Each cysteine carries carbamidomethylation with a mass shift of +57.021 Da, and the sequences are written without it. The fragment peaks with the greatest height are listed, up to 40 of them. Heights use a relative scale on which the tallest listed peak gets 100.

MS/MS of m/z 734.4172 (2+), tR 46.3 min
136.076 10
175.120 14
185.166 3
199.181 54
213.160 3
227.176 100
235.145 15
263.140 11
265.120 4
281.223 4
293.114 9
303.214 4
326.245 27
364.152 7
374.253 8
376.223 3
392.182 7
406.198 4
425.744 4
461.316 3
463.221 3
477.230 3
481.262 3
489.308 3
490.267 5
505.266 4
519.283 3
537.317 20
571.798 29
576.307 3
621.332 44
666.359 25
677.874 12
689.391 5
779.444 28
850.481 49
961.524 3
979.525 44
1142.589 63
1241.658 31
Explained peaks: 175.120 = y1 +R; 303.214 = y2 +K; 374.253 = y3 +A; 537.317 = y4 +Y; 666.359 = y5 +E; 779.444 = y6 +L; 850.481 = y7 +A; 425.744 = y7++; 979.525 = y8 +E; 490.267 = y8++; 1142.589 = y9 +Y; 571.798 = y9++; 1241.658 = y10 +V; 621.332 = y10++; 677.874 = y11++ +L; 227.176 = b2 +LL; 326.245 = b3 +V; 489.308 = b4 +Y; 689.391 = b6 +EA; 481.262 = y8-H2O++; 199.181 = a2; 461.316 = a4; 185.166 = internal LV-CO; 213.160 = internal LV; 235.145 = internal VY-CO; 263.140 = internal VY; 265.120 = internal YE-CO; 293.114 = internal YE; 364.152 = internal YEA; 376.223 = internal LVY; 392.182 = internal VYE; 406.198 = internal LEY; 463.221 = internal VYEA; 505.266 = internal LVYE; 136.076 = Y immonium
Possible sequences:
#1 LLVYEALEYAKR	almost certain, 99%
Modifications: none; Calculated mass: 1466.8133 Da; Error: +4.4 ppm; Share of listed intensity explained: 98%; Protein: Regulator of microtubule dynamics protein 1 (RMDN1, Q96DB5); Protein positions: 141-152; Measured neutral mass: 1466.820 Da

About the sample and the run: Organism: Homo sapiens. Proteins were digested with trypsin. Fragmentation used: HCD.